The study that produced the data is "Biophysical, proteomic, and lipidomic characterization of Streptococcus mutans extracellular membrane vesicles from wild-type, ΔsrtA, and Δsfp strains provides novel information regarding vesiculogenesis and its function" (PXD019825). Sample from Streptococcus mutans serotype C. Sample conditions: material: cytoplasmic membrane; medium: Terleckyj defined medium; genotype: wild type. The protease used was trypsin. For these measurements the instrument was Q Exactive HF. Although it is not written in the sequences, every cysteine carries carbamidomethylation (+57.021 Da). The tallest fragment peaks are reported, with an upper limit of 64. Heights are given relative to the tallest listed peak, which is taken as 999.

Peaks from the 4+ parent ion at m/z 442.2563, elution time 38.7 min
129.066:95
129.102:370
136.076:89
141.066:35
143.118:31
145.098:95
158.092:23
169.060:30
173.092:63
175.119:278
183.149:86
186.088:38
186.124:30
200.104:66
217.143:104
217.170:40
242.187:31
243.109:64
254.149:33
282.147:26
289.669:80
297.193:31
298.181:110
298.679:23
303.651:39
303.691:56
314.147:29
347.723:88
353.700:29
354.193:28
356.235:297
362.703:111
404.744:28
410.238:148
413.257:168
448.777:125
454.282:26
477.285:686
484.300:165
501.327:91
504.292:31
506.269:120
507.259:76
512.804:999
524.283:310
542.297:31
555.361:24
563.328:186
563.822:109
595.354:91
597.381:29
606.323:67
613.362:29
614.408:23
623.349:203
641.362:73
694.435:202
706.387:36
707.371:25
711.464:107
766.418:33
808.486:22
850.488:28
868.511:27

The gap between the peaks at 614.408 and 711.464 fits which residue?
Difference 97.056, in line with proline (P) (residue mass 97.053).

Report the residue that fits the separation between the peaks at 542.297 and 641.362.
The gap is 99.065, which matches valine (V), residue mass 99.068.

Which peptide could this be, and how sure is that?
EGLKNVTAGANPIGIRR [high, 99%]

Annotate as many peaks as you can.
internal AG (129.066), internal TA-CO (145.098), y1-NH3 (158.092), b2-H2O (169.060), internal TA (173.092), y1 (175.119), internal AN (186.088), internal AGA (200.104), internal LK (242.187), internal GAN (243.109), b3-H2O (282.147), internal AGAN (314.147), y6-NH3 2+ (347.723), y6 2+ (356.235), b7-H2O 2+ (362.703), y7-NH3 2+ (404.744), b4-H2O (410.238), y7 2+ (413.257), y8 2+ (448.777), y9 2+ (477.285), y4-NH3 (484.300), y4 (501.327), y10-NH3 2+ (504.292), y10 2+ (512.804), b5-H2O (524.283), b5 (542.297), y11 2+ (563.328), y5-NH3 (597.381), y5 (614.408), b6-H2O (623.349), b6 (641.362), y6-NH3 (694.435), y6 (711.464), y7-NH3 (808.486)

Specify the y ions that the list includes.
y1, y4, y5, y6, y7, y8, y9, y10 and y11.

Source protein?
Chaperonin GroEL (groEL, Q8CWW6), residues 101 to 117.